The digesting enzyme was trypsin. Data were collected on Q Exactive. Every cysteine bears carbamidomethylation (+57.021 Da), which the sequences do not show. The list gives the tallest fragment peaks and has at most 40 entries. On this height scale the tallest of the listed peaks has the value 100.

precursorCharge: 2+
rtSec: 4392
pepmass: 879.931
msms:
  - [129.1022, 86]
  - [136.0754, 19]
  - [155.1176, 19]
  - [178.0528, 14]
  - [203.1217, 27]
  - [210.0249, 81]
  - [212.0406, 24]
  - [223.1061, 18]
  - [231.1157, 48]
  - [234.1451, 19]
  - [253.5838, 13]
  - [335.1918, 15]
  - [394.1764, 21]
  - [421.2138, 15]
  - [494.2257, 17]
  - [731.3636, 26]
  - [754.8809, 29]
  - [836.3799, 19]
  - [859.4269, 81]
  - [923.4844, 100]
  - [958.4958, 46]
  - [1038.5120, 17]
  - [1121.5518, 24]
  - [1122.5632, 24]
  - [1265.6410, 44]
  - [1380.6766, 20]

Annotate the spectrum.
- 923.4844: y8+
- 129.1022: y1-H2O+
- 1265.6410: y11+
- 754.8809: y13++
- 1380.6766: y12+
- 136.0754: imm. Y
- 234.1451: y2+
- 836.3799: b7+
- 223.1061: a2+
- 1038.5120: y9+
- 494.2257: b4+
- 335.1918: y3+

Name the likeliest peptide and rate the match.
SYKDLNDPQYSITSK
Reliability: confident

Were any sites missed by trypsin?
Missed sites: 1, after K3.